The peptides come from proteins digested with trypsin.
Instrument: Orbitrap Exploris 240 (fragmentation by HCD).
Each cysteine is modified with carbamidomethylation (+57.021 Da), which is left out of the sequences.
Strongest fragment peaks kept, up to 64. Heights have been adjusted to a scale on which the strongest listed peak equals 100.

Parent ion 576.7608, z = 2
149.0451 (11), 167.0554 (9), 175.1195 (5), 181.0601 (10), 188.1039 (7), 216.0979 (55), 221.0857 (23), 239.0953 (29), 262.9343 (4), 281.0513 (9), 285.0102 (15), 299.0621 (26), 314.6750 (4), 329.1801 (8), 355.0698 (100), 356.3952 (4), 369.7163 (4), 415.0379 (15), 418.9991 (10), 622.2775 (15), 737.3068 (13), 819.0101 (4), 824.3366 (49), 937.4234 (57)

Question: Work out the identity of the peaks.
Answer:
* 175.12 = y1+
* 622.28 = y6+
* 737.31 = y7+
* 824.34 = y8+
* 937.42 = y9+
* 216.10 = b2+
* 329.18 = b3+
* 188.10 = a2+

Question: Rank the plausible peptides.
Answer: SQLSDSSSADR (99%)

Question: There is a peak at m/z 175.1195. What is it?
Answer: Ion: y1+. m/z: 175.1195. Corresponds to the last residue (R), charge 1+.

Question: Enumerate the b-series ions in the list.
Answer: b2 and b3.

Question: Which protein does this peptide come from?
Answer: Isoform 3 of Ligand-dependent corepressor (LCOR, Q96JN0-3), residues 819 to 829.

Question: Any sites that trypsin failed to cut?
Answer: No, none.